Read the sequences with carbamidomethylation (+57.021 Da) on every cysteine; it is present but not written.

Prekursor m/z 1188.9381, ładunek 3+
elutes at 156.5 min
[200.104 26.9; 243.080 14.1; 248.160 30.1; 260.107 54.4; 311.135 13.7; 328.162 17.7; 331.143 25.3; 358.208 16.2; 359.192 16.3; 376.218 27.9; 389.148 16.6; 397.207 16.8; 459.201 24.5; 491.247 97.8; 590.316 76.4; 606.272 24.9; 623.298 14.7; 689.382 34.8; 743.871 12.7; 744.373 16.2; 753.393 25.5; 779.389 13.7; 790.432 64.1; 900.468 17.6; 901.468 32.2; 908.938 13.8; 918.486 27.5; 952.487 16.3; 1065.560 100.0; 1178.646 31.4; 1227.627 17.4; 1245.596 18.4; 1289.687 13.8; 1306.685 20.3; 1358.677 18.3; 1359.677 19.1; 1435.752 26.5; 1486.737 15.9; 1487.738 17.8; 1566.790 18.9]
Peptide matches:
1. MQAQFKPLADDLQAQM[Oxidation]EQLFQTVVDQTKALL	90%
Modified residues: oxidation on M16; Elemental formula: C157H254N40O50S2; Calculated mass: 3563.8004 Da; Precursor mass error: -2.2 ppm; Bond coverage: 8 of 30; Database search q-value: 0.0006; Neutral mass: 3563.792 Da; Peptide ends: one end was not made by the enzyme; Order not shown by the fragments: M1-Q2, K6-D11, Q15-L31
Ions assigned: b2-NH3 = 243.080 | b2 = 260.107 | int QAQ = 328.162 | b3 = 331.143 | int QTK = 358.208 | int PLAD = 397.207 | b4 = 459.201 | b5 = 606.272 | b11^2+ = 623.298 | b13^2+ = 743.871 | b13^2+ M+1 = 744.373 | b14^2+ = 779.389 | b11 = 1245.596 | b12 = 1358.677 | b12 M+1 = 1359.677 | b13 = 1486.737 | b13 M+1 = 1487.738

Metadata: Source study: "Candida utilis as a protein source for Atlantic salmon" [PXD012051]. The origin of the sample is Salmo salar. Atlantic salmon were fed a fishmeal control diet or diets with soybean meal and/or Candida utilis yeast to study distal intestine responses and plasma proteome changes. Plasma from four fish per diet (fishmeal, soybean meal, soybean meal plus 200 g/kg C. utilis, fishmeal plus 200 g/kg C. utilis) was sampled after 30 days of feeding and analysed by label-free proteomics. Sample conditions: material: blood plasma. Digested with trypsin. Acquired on Q Exactive.